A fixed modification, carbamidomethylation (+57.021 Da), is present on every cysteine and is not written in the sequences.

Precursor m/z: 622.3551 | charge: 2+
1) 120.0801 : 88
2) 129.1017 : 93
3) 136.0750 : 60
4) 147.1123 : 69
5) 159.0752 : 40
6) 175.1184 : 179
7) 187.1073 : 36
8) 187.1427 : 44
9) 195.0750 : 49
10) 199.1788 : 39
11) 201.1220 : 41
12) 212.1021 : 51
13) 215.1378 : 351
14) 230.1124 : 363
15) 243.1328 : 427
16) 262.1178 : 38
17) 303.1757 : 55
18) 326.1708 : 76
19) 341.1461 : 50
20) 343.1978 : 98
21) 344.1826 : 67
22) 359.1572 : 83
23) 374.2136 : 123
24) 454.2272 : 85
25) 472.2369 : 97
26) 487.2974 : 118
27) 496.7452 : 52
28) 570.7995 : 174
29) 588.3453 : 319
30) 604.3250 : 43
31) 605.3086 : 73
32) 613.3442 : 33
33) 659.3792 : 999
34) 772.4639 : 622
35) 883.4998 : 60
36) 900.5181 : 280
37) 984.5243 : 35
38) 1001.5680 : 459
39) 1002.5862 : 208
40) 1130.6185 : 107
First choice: IETQIATLAQR
Certainty: 99%
Modifications: none | Elemental formula: C53H94N16O18 | Monoisotopic mass: 1242.6932 Da | Error: +2.0 ppm | Intensity explained: 81% | From protein: Structural maintenance of chromosomes protein 1 (him-1, O01789) | Position in protein: 441-451 | Organism: Caenorhabditis elegans | Precursor neutral mass: 1242.696 Da | Stretches of unproven order: none
Marked peaks:
1) 120.0801 : 88 ?
2) 129.1017 : 93 ?
3) 136.0750 : 60 ?
4) 147.1123 : 69 ?
5) 159.0752 : 40 ?
6) 175.1184 : 179 y1
7) 187.1073 : 36 ?
8) 187.1427 : 44 ?
9) 195.0750 : 49 ?
10) 199.1788 : 39 ?
11) 201.1220 : 41 ?
12) 212.1021 : 51 int. TQ-H2O
13) 215.1378 : 351 a2
14) 230.1124 : 363 int. TQ
15) 243.1328 : 427 b2
16) 262.1178 : 38 ?
17) 303.1757 : 55 y2
18) 326.1708 : 76 b3-H2O
19) 341.1461 : 50 int. ETQ-H2O
20) 343.1978 : 98 int. TQI
21) 344.1826 : 67 b3
22) 359.1572 : 83 int. ETQ
23) 374.2136 : 123 y3
24) 454.2272 : 85 b4-H2O
25) 472.2369 : 97 b4
26) 487.2974 : 118 y4
27) 496.7452 : 52 ?
28) 570.7995 : 174 ?
29) 588.3453 : 319 y5
30) 604.3250 : 43 ?
31) 605.3086 : 73 ?
32) 613.3442 : 33 precursor-H2O++
33) 659.3792 : 999 y6
34) 772.4639 : 622 y7
35) 883.4998 : 60 y8-NH3
36) 900.5181 : 280 y8
37) 984.5243 : 35 ?
38) 1001.5680 : 459 y9
39) 1002.5862 : 208 ?
40) 1130.6185 : 107 y10

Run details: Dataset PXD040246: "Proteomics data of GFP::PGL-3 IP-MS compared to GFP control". This one is from Caenorhabditis elegans. Recorded for this sample: material: embryos; treatment: heat stress (26 °C); extract: GFP-Trap immunoprecipitation. Protease for the digest: trypsin. The instrument in this experiment was Orbitrap Exploris 480; ions were fragmented by HCD.